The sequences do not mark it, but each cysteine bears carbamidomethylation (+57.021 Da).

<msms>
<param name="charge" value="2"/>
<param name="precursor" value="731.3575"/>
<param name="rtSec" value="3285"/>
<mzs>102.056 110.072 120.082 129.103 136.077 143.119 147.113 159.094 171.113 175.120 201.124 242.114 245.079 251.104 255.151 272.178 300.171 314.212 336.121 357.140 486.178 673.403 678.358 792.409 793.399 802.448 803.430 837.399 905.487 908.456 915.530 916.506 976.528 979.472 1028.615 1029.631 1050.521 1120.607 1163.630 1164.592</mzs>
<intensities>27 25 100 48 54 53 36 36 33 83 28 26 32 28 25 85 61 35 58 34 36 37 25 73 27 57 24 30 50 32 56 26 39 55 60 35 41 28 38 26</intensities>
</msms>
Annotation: 175.120 = y1 +R | 678.358 = y5 | 792.409 = y6 +N | 905.487 = y7 +I | 976.528 = y8 +A | 242.114 = b2 +(fo)-NV | 357.140 = b3 +D | 486.178 = b4 +E | 102.056 = Imm-E | 120.082 = Imm-F
First choice: (fo)-NVDEAINFINER, highly likely, 85% or something else, less likely, 15%
Monoisotopic mass: 1460.6896 Da
Mass error: +7.4 ppm
Explained intensity: 29%
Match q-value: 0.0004
Taxon: Homo sapiens
Measured neutral mass: 1460.700 Da
Order taken from the database: N1-V2, F8-E11

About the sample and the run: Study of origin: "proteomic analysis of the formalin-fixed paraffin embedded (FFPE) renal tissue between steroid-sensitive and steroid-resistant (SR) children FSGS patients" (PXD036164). The sample comes from Homo sapiens. Sample details: material: kidney biopsy, formalin-fixed paraffin-embedded; clinical group: focal segmental glomerulosclerosis (children). The proteins were cleaved with trypsin. The fragmentation method was HCD, and the measurements were made on Q Exactive HF.